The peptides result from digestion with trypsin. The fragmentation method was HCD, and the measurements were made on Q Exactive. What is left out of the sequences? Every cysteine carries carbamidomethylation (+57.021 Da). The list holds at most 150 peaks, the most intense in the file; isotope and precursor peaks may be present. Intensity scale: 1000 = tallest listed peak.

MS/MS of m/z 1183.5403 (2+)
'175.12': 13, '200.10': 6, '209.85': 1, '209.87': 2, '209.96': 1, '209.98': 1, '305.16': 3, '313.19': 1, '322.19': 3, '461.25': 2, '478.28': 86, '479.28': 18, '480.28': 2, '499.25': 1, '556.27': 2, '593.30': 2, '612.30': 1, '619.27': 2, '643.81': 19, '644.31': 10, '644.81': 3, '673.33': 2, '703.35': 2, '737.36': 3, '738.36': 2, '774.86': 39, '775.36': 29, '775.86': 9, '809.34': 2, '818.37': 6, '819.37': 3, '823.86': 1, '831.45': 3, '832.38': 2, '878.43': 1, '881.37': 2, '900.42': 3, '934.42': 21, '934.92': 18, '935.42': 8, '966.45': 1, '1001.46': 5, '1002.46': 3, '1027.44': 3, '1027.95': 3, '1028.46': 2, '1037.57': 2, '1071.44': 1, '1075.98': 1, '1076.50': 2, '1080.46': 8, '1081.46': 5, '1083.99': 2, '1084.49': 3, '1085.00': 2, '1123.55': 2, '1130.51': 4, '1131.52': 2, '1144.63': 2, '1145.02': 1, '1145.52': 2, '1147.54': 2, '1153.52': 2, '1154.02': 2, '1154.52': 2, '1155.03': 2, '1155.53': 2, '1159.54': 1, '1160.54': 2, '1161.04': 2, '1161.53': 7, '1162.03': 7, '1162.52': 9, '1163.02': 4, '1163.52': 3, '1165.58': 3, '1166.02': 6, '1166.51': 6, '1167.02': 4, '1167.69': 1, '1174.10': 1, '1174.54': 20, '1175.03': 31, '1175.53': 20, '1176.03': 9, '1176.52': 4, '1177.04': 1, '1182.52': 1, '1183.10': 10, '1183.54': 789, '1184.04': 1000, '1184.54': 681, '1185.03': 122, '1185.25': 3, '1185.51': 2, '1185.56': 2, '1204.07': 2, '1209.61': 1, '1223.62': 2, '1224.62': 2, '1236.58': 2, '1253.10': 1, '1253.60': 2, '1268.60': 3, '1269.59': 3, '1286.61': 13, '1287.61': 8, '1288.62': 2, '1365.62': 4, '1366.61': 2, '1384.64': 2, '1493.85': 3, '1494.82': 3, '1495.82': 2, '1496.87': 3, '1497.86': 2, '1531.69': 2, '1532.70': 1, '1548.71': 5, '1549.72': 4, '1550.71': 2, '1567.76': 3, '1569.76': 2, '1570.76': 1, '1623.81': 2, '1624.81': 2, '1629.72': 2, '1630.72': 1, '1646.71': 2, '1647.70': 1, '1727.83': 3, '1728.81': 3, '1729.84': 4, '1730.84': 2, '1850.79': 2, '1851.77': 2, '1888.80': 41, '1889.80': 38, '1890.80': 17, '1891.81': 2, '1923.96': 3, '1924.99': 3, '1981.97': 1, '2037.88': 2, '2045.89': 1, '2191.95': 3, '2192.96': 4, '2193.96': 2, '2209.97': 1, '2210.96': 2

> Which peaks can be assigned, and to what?
175.12 y(1) +R, 322.19 y(2) +F, 478.28 y(4) +GV, 593.30 y(5) +D, 737.36 y(7) +GS, 900.42 y(8) +Y, 1001.46 y(9) +T, 1130.51 y(10) +E, 1286.61 y(11) +R, 643.81 y(11)²⁺, 1548.71 y(13) +FD, 774.86 y(13)²⁺, 832.38 y(14)²⁺ +D, 934.42 y(16)²⁺ +GF, 1027.44 y(18)²⁺ +GE, 1083.99 y(19)²⁺ +L, 200.10 b(2) +AQ, 313.19 b(3) +L, 499.25 b(5) +GE, 556.27 b(6) +G, 703.35 b(7) +F, 818.37 b(8) +D, 1080.46 b(10) +FD, 1365.62 b(12) +RE, 1629.72 b(14) +TY, 1888.80 b(17) +GSD, 2191.95 b(20) +GVF, 305.16 y(2)-NH3, 461.25 y(4)-NH3, 1268.60 y(11)-H2O, 1269.59 y(11)-NH3, 1531.69 y(13)-NH3, 1646.71 y(14)-NH3, 823.86 y(14)-NH3²⁺, 1850.79 y(16)-NH3, 1174.54 prec-H2O²⁺, 1183.54 prec²⁺, 479.28 y(4) 13C, 480.28 y(4) 13C2, 644.31 y(11)²⁺ 13C, 644.81 y(11)²⁺ 13C2, 738.36 y(7) 13C, 775.36 y(13)²⁺ 13C, 775.86 y(13)²⁺ 13C2, 819.37 b(8) 13C, 934.92 y(16)²⁺ 13C, 935.42 y(16)²⁺ 13C2, 1002.46 y(9) 13C, 1027.95 y(18)²⁺ 13C, 1028.46 y(18)²⁺ 13C2, 1081.46 b(10) 13C, 1084.49 y(19)²⁺ 13C, 1085.00 y(19)²⁺ 13C2, 1131.52 y(10) 13C, 1175.03 prec-H2O²⁺ 13C, 1175.53 prec-H2O²⁺ 13C2, 1176.03 prec-H2O²⁺ 13C3, 1184.04 prec²⁺ 13C, 1184.54 prec²⁺ 13C2, 1287.61 y(11) 13C, 1288.62 y(11) 13C2, 1366.61 b(12) 13C, 1532.70 y(13)-NH3 13C, 1549.72 y(13) 13C, 1550.71 y(13) 13C2, 1630.72 b(14) 13C, 1647.70 y(14)-NH3 13C, 1889.80 b(17) 13C, 1890.80 b(17) 13C2, 1891.81 b(17) 13C3, 2192.96 b(20) 13C, 2193.96 b(20) 13C2

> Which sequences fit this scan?
AQLGEGFDFDRETYGSDGVFR (confidence 0.99)

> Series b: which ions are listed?
b2, b3, b5, b6, b7, b8, b10, b12, b14, b17 and b20.

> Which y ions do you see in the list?
y1, y2, y4, y5, y7, y8, y9, y10, y11, y13, y14, y16, y18 and y19.

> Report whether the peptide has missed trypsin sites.
Number missed: 1, directly after R11.

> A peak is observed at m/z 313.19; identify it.
At m/z 313.19: b(3), corresponding to the first 3 residues (AQL), charge 1+.